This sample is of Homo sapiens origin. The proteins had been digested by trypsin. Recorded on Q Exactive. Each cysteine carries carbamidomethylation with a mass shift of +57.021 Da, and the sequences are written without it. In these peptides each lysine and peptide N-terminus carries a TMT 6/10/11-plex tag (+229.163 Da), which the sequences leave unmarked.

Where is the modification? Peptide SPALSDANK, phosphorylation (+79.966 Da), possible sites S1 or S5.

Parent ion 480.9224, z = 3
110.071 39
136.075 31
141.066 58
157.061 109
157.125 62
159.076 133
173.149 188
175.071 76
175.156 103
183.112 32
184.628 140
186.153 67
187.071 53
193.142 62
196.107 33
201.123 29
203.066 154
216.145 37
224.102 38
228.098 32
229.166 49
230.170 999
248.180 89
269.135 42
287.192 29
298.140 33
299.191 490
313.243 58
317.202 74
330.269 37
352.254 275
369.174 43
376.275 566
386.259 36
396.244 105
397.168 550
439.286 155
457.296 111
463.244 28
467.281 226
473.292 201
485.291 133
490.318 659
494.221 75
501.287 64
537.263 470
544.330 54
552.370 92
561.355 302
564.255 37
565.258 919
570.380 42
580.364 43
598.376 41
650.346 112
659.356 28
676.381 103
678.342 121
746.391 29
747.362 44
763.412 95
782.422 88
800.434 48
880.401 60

S1, not S5, is consistent with b1 at 397.168, b3 at 565.258 and b4 at 678.342. site: S1 | peptide: S[+79.9663]PALSDANK.

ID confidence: almost certain
Peak labels:
* 230.170 = cleaved tag
* 565.258 = b3
* 490.318 = y2
* 376.275 = y1
* 397.168 = b1
* 537.263 = a3
* 561.355 = y3
* 467.281 = b3-98
* 473.292 = y2-17
* 203.066 = internal SD
* 159.076 = internal DA-28
* 678.342 = b4
* 650.346 = a4
* 396.244 = b2-98
* 676.381 = y4
* 763.412 = y5
* 782.422 = b6-98
* 175.071 = internal SD-28
* 494.221 = b2
* 880.401 = b6
* 544.330 = y3-17
* 187.071 = internal DA
* 747.362 = b5-18
* 580.364 = b4-98
* 369.174 = a1
* 183.112 = internal LS-18
* 746.391 = y5-17
* 201.123 = internal LS
* 659.356 = y4-17